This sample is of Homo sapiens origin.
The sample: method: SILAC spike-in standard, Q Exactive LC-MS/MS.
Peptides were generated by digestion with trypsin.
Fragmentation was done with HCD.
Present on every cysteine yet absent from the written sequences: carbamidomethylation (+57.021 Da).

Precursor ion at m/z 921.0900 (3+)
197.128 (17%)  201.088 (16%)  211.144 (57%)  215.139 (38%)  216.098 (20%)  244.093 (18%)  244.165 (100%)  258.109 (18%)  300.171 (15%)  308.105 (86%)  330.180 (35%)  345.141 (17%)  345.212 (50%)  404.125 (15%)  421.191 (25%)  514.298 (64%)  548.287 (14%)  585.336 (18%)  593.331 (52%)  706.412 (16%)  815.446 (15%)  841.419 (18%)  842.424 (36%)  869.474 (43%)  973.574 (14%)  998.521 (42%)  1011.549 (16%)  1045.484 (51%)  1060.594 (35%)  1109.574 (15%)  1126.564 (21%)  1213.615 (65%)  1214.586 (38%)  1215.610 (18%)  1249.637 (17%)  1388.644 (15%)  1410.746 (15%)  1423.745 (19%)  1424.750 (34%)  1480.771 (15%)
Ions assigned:
y_2	244.165
y_3	345.212
y_5	593.331
y_6	706.412
y_7	869.474
y_8	998.521
y_9	1126.564
y_10	1213.615
y_12	1423.745
y_13	1480.771
b_2	308.105
b_3	421.191
int EA	201.088
int PL	211.144
int SQ	216.098
int NE	244.093
int QE	258.109
int SQE	345.141
int CNE	404.125
y_12 isotope	1424.750
Call: FCIQACNEAGEGPLSQEYIFTTPK selected as M+1 - uncertain; or FCIQACN[Deamidated]EAGEGPLSQEYIFTTPK - outside chance; or FCIQ[Deamidated]ACNEAGEGPLSQEYIFTTPK - outside chance
Protein: Fibronectin type-III domain-containing protein 3A (FNDC3A, Q9Y2H6); Protein positions: 1021-1044; Observed mass: 2760.248 Da (M+1 peak)